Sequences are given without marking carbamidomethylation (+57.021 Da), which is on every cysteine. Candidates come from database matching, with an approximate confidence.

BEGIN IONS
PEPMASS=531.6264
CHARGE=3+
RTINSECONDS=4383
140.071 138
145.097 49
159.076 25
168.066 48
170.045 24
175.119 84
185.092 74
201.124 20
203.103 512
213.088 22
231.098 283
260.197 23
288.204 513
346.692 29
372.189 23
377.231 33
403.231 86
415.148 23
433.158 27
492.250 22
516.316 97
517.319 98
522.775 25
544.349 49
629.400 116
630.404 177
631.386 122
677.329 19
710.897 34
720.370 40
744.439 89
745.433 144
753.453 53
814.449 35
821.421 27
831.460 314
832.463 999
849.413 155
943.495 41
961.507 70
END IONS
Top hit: TALRDYELSGVQIK
Posterior probability: 90%
Modified residues: none; Elemental formula: C70H117N19O23; Theoretical neutral mass: 1591.8570 Da; Mass error: +0.3 ppm; Share of listed intensity explained: 10%; Species: Mycobacterium tuberculosis; Measured neutral mass: 1591.857 Da; Residues whose order the peaks leave open: T1-A2, L3-Y6, G10-Q12, I13-K14
Annotated peaks:
849.413	b(7)+
631.386	y(6)+
145.097	a(2)+
544.349	y(5)+
720.370	b(6)+
710.897	y(12)++
821.421	a(7)+
260.197	y(2)+
Probably co-isolated: TESDLLDIR (2+), giving y(1)+ 175.119, b(2)+ 231.098, y(2)+ 288.204, y(3)+ 403.231, b(4)+ 433.158, y(4)+ 516.316, y(5)+ 629.400, y(7)+ 831.460

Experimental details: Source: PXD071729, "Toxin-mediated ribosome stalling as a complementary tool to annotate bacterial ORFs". The sample is from Mycobacterium tuberculosis H37Rv. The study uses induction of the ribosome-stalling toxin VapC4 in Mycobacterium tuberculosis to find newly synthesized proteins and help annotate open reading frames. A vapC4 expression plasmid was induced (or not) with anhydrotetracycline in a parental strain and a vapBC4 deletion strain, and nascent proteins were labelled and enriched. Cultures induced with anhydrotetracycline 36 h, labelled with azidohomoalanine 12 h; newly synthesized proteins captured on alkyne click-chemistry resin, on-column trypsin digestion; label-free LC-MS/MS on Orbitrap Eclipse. Proteins were subjected to digestion with trypsin. Instrument: Orbitrap Eclipse.